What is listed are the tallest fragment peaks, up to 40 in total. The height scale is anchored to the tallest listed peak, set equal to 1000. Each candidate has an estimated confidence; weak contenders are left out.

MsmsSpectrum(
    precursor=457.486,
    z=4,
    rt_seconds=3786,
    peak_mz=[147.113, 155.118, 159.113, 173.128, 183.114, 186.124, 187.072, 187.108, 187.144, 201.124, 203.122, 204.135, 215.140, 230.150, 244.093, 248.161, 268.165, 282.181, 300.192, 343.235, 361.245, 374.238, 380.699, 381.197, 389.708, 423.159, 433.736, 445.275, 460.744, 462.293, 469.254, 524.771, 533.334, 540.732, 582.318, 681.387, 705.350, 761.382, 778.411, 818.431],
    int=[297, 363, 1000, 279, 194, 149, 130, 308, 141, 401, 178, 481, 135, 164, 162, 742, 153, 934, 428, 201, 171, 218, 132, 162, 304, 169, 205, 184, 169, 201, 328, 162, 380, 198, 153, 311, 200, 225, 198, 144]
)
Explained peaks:
ion	m/z
y1 +K	147.11
y2 +T	248.16
y3 +I	361.25
y4 +T	462.29
y5 +A	533.33
b2 +IS	201.12
b3 +V	300.19
y2-18	230.15
y3-18	343.24
b2-18	183.11
b3-18	282.18
a2	173.13
Proposed peptide: ISVMGGEQAANVLATITK and an aluminium ion in place of three protons (+23.958 Da), position not fixed by the fragments
How sure: 40%
Next best: none in contention

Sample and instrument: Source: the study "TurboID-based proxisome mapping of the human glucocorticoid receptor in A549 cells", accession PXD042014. Source species: Homo sapiens. The sample: strain: A549; material: cells; extract: streptavidin pull-down of biotinylated proteins. Cleavage enzyme: trypsin. Peptides were fragmented with HCD and the spectra were recorded on Q Exactive HF.